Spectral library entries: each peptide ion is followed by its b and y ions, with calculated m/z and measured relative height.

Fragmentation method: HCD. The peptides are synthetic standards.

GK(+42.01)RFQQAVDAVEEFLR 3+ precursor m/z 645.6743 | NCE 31
175.119	10 y1
288.203	3 y2
330.185	7 b5²⁺
384.235	5 b3
394.214	12 b6²⁺
429.733	23 b7²⁺
432.235	1 y7²⁺
435.271	10 y3
479.267	7 b8²⁺
531.304	4 b4
536.780	10 b9²⁺
564.314	23 y4
572.299	6 b10²⁺
659.362	17 b5
693.357	61 y5
787.421	13 b6
792.425	37 y6
854.444	4 y14²⁺
858.458	31 b7
863.462	34 y7
957.526	9 b8
978.489	100 y8
1072.553	9 b9
1077.557	28 y9
1143.591	9 b10
1148.595	11 y10

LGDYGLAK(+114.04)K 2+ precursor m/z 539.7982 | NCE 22
147.113	15 y1
171.113	21 b2
286.140	58 b3
389.251	17 y2
397.232	6 y6²⁺
449.203	21 b4
454.745	30 y7²⁺
460.288	51 y3
483.256	29 y8²⁺
506.225	16 b5
573.372	25 y4
619.309	17 b6
630.393	100 y5
690.346	5 b7
793.457	33 y6
908.484	24 y7
932.484	13 b8
965.505	36 y8

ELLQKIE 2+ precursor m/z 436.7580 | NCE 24
148.060	43 y1
243.134	54 b2
261.145	9 y2
315.695	53 y5²⁺
356.218	5 b3
363.231	8 b6²⁺
389.239	63 y3
517.298	75 y4
612.372	3 b5
630.382	100 y5
725.456	10 b6

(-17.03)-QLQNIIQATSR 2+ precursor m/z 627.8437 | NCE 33
175.119	6 y1
225.123	12 b2
262.151	7 y2
353.182	38 b3
363.199	11 y3
434.236	25 y4
467.225	30 b4
562.294	51 y5
580.309	28 b5
675.378	100 y6
788.462	16 y7
902.505	20 y8

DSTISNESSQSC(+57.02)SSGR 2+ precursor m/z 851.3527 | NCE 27
175.119	3 y1
232.140	8 y2
304.114	24 b3
319.172	11 y3
406.204	15 y4
417.198	11 b4
504.230	7 b5
566.235	14 y5
643.257	9 y12²⁺
653.267	33 y6
699.799	8 y13²⁺
747.316	12 b7
750.323	4 y14²⁺
781.326	16 y7
834.348	7 b8
868.358	35 y8
955.390	65 y9
1084.432	27 y10
1198.475	39 y11
1285.507	100 y12
1398.591	7 y13

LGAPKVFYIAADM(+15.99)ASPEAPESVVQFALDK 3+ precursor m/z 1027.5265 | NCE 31
147.113	9 y1
171.113	14 b2
242.150	9 b3
262.140	18 y2
339.203	4 b4
375.224	17 y3
438.753	5 b8²⁺
446.261	20 y4
467.298	7 b5
495.295	7 b9²⁺
530.813	11 b10²⁺
566.366	14 b6
593.329	22 y5
616.830	16 y11²⁺
623.845	21 b12²⁺
652.348	6 y12²⁺
697.363	7 b13²⁺
713.434	12 b7
721.388	27 y6
765.396	21 y14²⁺
776.397	3 b15²⁺
820.456	35 y7
876.498	35 b8
919.525	9 y8
989.582	38 b9
1006.557	22 y9
1060.619	21 b10
1131.656	14 b11
1135.599	8 y10
1232.652	100 y11
1246.683	16 b12
1303.689	24 y12
1432.732	6 y13
1464.755	4 b14
1529.785	51 y14
1551.788	7 b15
1616.817	8 y15
1687.854	3 y16

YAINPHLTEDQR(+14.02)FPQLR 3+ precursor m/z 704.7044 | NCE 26
175.119	2 y1
235.108	22 b2
348.192	9 b3
462.235	11 b4
479.783	68 y7²⁺
513.314	1 y4
537.296	2 y8²⁺
652.341	9 y10²⁺
696.346	3 b6
708.883	11 y11²⁺
777.413	10 y12²⁺
809.430	2 b7
825.939	100 y13²⁺
882.961	43 y14²⁺
939.503	18 y15²⁺
958.558	2 y7
975.021	2 y16²⁺
1154.548	15 b10

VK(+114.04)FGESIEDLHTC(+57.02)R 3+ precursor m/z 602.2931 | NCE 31
175.119	5 y1
287.132	18 y4²⁺
335.150	10 y2
342.214	15 b2
343.674	19 y5²⁺
401.187	8 y6²⁺
436.197	36 y3
465.709	8 y7²⁺
489.282	8 b3
522.251	7 y8²⁺
565.767	21 y9²⁺
573.256	40 y4
630.288	13 y10²⁺
658.799	53 y11²⁺
675.346	5 b5
686.340	24 y5
732.333	100 y12²⁺
762.378	12 b6
801.367	28 y6
853.402	10 y13²⁺
875.462	5 b7
930.410	45 y7
1043.494	8 y8
1119.532	5 b9
1130.526	14 y9
1316.590	4 y11

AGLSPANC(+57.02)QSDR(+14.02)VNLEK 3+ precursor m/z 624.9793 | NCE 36
129.066	10 b2
147.113	26 y1
242.150	29 b3
276.155	19 y2
329.182	22 b4
389.239	12 y3
503.282	8 y4
631.812	20 y10²⁺
688.833	49 y11²⁺
724.352	61 y12²⁺
772.468	17 y6
772.878	100 y13²⁺
816.394	39 y14²⁺
887.495	7 y7
901.447	3 y16²⁺
974.527	21 y8
1102.585	18 y9
1262.616	14 y10
1376.659	16 y11
1447.696	6 y12

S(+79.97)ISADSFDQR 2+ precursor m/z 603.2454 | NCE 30
175.119	15 y1
281.090	14 b2
303.178	94 y2
368.122	8 b3
418.204	14 y3
565.273	18 y4
652.305	60 y5
767.332	100 y6
838.369	44 y7
925.401	98 y8

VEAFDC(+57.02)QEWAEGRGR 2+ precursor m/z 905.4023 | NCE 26
175.119	3 y1
229.118	7 b2
232.140	4 y2
300.155	7 b3
445.263	16 y4
562.251	2 b5
574.306	3 y5
624.781	100 y10²⁺
755.828	3 y12²⁺
791.347	48 y13²⁺
831.422	10 y7
979.383	4 b8
1165.462	3 b9

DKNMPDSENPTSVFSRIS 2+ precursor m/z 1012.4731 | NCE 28
244.129	43 b2
358.172	51 b3
462.267	25 y4
489.213	91 b4
609.336	58 y5
701.292	35 b6
708.404	15 y6
768.370	62 y14²⁺
788.324	14 b7
795.436	20 y7
833.891	31 y15²⁺
890.912	14 y16²⁺
903.410	32 b16²⁺
917.367	19 b8
954.960	72 y17²⁺
959.952	75 b17²⁺
993.536	100 y9
1031.410	28 b9
1107.579	41 y10
1236.622	12 y11
1535.734	51 y14

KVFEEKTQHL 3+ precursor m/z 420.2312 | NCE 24
132.102	21 y1
228.171	4 b2
249.637	5 y4²⁺
269.161	15 y2
313.685	9 y5²⁺
375.239	3 b3
378.206	40 y6²⁺
397.219	5 y3
431.737	2 b7²⁺
442.727	7 y7²⁺
495.766	4 b8²⁺
498.267	35 y4
504.282	15 b4
516.261	100 y8²⁺
564.296	48 b9²⁺
565.796	98 y9²⁺
626.362	7 y5
633.324	7 b5
755.405	8 y6
761.419	2 b6
884.447	8 y7
1031.516	1 y8